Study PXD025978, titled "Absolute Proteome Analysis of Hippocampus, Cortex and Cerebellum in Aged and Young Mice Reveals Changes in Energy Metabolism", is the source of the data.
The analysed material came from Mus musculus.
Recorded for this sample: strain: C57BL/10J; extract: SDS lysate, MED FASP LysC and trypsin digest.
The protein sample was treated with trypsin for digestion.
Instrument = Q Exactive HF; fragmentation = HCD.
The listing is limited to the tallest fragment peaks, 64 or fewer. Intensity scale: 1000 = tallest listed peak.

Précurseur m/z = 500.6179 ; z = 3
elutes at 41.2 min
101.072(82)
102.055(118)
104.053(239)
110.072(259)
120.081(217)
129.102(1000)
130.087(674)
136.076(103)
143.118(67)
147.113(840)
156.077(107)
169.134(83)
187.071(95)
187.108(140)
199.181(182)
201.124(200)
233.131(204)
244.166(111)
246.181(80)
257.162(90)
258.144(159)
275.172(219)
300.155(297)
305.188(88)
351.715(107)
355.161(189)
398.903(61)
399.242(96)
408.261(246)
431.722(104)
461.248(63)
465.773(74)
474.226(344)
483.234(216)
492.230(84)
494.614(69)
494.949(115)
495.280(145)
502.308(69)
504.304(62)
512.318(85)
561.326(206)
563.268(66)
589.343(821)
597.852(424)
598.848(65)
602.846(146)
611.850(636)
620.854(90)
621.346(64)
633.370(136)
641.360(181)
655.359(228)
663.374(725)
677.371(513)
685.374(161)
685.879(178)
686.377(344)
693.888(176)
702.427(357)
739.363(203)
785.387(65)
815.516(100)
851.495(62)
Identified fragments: 147.113 [y1] | 693.888 [y11(2+)] | 399.242 [b3] | 512.318 [b4] | 305.188 [b5(2+)] | 851.495 [b7] | 504.304 [b8(2+)] | 561.326 [b9(2+)] | 611.850 [b10(2+)] | 677.371 [b11(2+)] | 129.102 [y1-18] | 130.087 [y1-17] | 620.854 [y10-17(2+)] | 685.374 [y11-17(2+)] | 602.846 [b10-18(2+)] | 494.614 [prec-18(3+)] | 494.949 [prec-17(3+)] | 102.055 [Imm-E] | 104.053 [Imm-M] | 495.280 [prec-17(3+) iso1] | 685.879 [y11-17(2+) iso1]
What it could be:
* IERLPLERNTMK (0.99)
Chemical formula: C64H114N20O19S | Monoisotopic mass: 1498.8290 Da | Precursor mass error: +1.9 ppm | Matched intensity: 42% | Cleavages seen: 9 of 11 | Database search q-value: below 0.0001 | Protein match: Nidogen-1 (Nid1, P10493) | Protein positions: 952-963 | Measured neutral mass: 1498.832 Da | Residues the ladder does not order: E2-R3, L6-E7